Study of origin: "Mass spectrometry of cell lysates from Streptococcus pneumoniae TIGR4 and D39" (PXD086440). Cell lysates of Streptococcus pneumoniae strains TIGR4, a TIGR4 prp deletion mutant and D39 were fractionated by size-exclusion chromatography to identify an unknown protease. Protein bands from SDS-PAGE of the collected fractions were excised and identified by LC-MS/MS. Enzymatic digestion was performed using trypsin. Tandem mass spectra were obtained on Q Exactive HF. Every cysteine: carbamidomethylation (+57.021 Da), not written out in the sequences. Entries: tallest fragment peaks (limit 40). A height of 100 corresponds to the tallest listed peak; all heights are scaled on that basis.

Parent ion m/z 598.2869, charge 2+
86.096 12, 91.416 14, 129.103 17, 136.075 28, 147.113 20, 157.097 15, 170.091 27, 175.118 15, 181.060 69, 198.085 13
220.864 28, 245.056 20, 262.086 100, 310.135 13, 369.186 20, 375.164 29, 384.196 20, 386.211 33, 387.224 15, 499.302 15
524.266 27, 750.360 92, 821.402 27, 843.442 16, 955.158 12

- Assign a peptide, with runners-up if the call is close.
  NM(ox)LAPETFEK - almost certain

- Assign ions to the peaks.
  immonium L/I (86.096) | y1-H2O (129.103) | y1 (147.113) | b2-CH4SO (198.085) | b2-NH3 (245.056) | b2 (262.086) | b3 (375.164) | y4 (524.266) | y6 (750.360) | y7 (821.402)

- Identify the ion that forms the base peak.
  The signal at m/z 262.086 corresponds to b2, namely the first 2 residues (NM), charge 1+.